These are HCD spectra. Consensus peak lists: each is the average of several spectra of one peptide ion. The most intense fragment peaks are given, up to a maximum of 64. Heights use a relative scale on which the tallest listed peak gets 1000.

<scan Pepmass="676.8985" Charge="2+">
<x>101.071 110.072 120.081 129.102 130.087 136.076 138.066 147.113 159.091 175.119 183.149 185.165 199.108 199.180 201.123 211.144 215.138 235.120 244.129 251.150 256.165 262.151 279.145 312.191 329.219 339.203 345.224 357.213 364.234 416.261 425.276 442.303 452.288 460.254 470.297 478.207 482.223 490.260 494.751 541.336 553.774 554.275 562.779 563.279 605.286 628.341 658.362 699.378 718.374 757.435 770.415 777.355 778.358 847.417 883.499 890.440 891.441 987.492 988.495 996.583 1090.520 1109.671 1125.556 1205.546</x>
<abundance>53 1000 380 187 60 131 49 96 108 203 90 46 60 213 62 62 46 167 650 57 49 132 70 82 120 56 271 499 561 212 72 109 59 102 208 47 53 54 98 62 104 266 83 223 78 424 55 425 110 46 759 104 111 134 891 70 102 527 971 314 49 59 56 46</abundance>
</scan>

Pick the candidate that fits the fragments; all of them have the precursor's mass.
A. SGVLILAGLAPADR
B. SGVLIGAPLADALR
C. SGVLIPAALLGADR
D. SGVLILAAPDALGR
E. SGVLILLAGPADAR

Which one? D, SGVLILAAPDALGR.

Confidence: 99%
Matched peaks: 175.12 -> y1, 345.22 -> y3, 416.26 -> y4, 628.34 -> y6, 699.38 -> y7, 770.42 -> y8, 883.50 -> y9, 996.58 -> y10, 1109.67 -> y11, 244.13 -> b3, 357.21 -> b4, 470.30 -> b5, 339.20 -> b4-H2O, 452.29 -> b5-H2O, 329.22 -> a4, 442.30 -> a5, 256.17 -> int(LAA)